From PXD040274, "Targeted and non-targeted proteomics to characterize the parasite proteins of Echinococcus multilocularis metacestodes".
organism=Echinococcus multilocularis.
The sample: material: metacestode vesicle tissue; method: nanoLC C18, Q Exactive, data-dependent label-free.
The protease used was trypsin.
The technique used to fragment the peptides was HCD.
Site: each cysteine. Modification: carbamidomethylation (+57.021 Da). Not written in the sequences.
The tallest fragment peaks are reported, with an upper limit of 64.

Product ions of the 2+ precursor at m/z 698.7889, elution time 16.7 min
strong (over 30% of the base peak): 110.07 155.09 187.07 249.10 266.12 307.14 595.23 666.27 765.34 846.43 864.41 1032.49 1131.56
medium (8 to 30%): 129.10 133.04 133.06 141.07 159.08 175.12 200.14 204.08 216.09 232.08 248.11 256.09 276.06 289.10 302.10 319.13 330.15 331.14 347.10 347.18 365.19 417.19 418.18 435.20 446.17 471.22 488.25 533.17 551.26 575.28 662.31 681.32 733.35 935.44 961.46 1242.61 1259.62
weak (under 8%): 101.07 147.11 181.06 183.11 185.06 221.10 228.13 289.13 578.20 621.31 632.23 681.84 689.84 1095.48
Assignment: GEDCAVVACQCK (secure)
Modifications: only the fixed ones; Theoretical neutral mass: 1395.5581 Da; Bond coverage: 10 of 11; Organism: Echinococcus multilocularis
Ions assigned:
101.07: immonium Q
129.10: y1-H2O
133.04: immonium C(cam)
147.11: y1
159.08: a2
187.07: b2
289.13: y2-H2O
302.10: b3
307.14: y2
331.14: internal CAV
347.10: internal DCA
417.19: y3-H2O
418.18: y3-NH3
435.20: y3
446.17: internal DCAV
533.17: b5
595.23: y4
632.23: b6
666.27: y5
765.34: y6
864.41: y7
935.44: y8
1095.48: y9
Another precursor seems to contribute: HQVADIASSPSER (2+), giving y1 175.12, b2 266.12, b3 365.19, y4 488.25, b5 551.26, y5 575.28, y6 662.31, y7 733.35, y8 846.43, y9 961.46, y10 1032.49, y11 1131.56, y12 1259.62